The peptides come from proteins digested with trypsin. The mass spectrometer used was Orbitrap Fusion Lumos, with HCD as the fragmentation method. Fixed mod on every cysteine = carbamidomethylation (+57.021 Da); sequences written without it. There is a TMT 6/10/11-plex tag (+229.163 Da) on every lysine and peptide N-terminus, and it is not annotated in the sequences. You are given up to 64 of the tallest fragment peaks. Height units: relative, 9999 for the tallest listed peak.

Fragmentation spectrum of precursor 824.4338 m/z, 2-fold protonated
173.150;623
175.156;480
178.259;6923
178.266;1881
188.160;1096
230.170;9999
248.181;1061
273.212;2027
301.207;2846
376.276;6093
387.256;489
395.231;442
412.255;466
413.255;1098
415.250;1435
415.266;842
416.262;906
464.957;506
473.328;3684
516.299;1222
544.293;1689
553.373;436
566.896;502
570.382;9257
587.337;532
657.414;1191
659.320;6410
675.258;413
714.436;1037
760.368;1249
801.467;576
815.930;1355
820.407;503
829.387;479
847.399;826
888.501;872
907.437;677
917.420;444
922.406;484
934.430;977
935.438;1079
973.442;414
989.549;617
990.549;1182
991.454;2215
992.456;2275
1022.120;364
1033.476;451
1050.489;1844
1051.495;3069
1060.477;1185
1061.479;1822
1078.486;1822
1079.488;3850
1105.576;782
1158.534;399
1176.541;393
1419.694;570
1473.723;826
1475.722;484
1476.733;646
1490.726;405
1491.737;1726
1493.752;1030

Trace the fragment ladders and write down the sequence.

From precursor m/z 824.4338 and charge 2+, the neutral mass comes to 1646.853 Da.

From a start of water plus a proton (19.018), the y ions read from the C-terminal end:
y1 376.276: +357.258 = K(+229.16)
y2 473.328: +97.052 = P
y3 570.382: +97.054 = P
y4 657.414: +87.032 = S
y5 714.436: +57.022 = G
y6 801.467: +87.031 = S
y7 888.501: +87.034 = S
y8 989.549: +101.048 = T
The whole peptide (MH+) lies 658.31 above the last y ion, matching a gap, left open

The b series goes from the N-terminus, and its starting value is a proton (1.007):
b1 301.207: +300.200 = A with the terminal +229.16
b2 415.250: +114.043 = N
b3 544.293: +129.043 = E
b4 659.320: +115.027 = D
b5 760.368: +101.048 = T
b6 847.399: +87.031 = S
b7 934.430: +87.031 = S
b8 991.454: +57.024 = G
b9 1078.486: +87.032 = S
Whole peptide (MH+, less water) minus the last b ion: 551.36 = a gap, left open

matched_peptide = ANEDTSSGSPPK; calculated_mass = 1646.852 Da.

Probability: 99%
Fragment ions: 230.170 cleaved tag, 273.212 a1, 301.207 b1, 376.276 y1, 387.256 a2, 415.250 b2, 473.328 y2, 516.299 a3, 544.293 b3, 570.382 y3, 657.414 y4, 659.320 b4, 714.436 y5, 760.368 b5, 801.467 y6, 829.387 b6-H2O, 847.399 b6, 888.501 y7, 934.430 b7, 935.438 b7 isotope, 973.442 b8-H2O, 989.549 y8, 991.454 b8, 992.456 b8 isotope, 1050.489 a9, 1060.477 b9-H2O, 1078.486 b9